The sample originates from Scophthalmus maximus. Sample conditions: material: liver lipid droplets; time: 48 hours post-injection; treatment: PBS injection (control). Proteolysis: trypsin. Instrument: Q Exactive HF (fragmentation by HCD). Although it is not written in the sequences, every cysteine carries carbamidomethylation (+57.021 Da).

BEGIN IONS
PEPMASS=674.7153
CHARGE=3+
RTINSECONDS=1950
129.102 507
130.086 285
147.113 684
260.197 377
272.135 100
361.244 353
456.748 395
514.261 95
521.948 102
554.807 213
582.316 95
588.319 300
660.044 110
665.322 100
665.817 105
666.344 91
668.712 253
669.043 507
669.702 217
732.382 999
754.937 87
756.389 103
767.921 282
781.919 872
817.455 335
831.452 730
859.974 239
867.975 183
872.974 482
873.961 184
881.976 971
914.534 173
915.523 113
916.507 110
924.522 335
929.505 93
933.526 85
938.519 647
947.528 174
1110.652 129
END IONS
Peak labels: 129.102 is y(1)-H2O; 130.086 is y(1)-NH3; 147.113 is y(1); 260.197 is y(2); 272.135 is b(2); 361.244 is y(3); 456.748 is b(7)(2+); 514.261 is b(4); 554.807 is b(9)(2+); 668.712 is prec-H2O(3+); 669.043 is prec-NH3(3+); 732.382 is b(13)(2+); 754.937 is y(14)(2+); 756.389 is b(6); 781.919 is b(14)(2+); 831.452 is b(15)(2+); 872.974 is b(16)-H2O(2+); 881.976 is b(16)(2+); 914.534 is y(9); 924.522 is y(17)-H2O(2+); 929.505 is b(17)-H2O(2+); 933.526 is y(17)(2+); 938.519 is b(17)(2+); 1110.652 is y(11)
Shortlist:
* RDLEIERPVPGSNVVTLK: near certain, 99%
Mods: none; Elemental formula: C88H152N26O28; Calculated monoisotopic mass: 2021.1269 Da; Bond coverage: 11 of 17; Observed mass: 2021.124 Da; Order not shown by the fragments: L3-E4, I5-E6, P8-V9, P10-N13